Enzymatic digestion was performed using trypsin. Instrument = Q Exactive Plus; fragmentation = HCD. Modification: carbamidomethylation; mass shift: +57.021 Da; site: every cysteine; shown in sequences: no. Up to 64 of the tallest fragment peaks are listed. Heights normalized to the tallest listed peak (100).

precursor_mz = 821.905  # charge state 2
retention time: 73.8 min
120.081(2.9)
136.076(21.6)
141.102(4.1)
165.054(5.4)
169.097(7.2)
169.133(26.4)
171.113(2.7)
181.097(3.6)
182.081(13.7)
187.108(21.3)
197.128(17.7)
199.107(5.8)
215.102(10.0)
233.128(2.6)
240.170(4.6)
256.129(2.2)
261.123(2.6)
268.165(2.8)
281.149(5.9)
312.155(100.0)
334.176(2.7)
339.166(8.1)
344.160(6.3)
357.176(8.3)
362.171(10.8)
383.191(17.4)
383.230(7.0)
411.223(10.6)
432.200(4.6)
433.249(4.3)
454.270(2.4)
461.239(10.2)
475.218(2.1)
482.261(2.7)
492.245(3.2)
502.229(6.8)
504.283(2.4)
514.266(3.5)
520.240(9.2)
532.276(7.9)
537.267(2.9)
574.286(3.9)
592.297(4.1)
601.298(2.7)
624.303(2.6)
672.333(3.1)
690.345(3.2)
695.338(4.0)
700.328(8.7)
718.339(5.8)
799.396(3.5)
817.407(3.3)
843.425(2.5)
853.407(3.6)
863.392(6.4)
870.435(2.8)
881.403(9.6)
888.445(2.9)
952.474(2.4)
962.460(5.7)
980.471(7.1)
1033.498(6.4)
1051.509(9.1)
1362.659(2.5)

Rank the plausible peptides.
YPTGTPTYVAPVDVY
Match probability: 0.99

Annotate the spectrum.
immonium Y	136.076
y1	182.081
a2	233.128
int PTG	256.129
b2	261.123
int VAP	268.165
y2	281.149
int PVD	312.155
a3	334.176
b3-18	344.160
int PTGT	357.176
b3	362.171
int APVD	383.191
int PVDV	411.223
int PTYV	461.239
a5	492.245
b5-18	502.229
b5	520.240
int PTYVA	532.276
y5-18	574.286
y5	592.297
a7	690.345
b7-18	700.328
b7	718.339
a8	853.407
b8-18	863.392
b8	881.403
a9	952.474
b9-18	962.460
b9	980.471
b10-18	1033.498
b10	1051.509
b13	1362.659

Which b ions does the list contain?
b2, b3, b5, b7, b8, b9, b10 and b13.

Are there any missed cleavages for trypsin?
No, none.

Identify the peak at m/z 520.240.
The peak at m/z 520.240 is the ion b5, which here means the first 5 residues (YPTGT), charge 1+.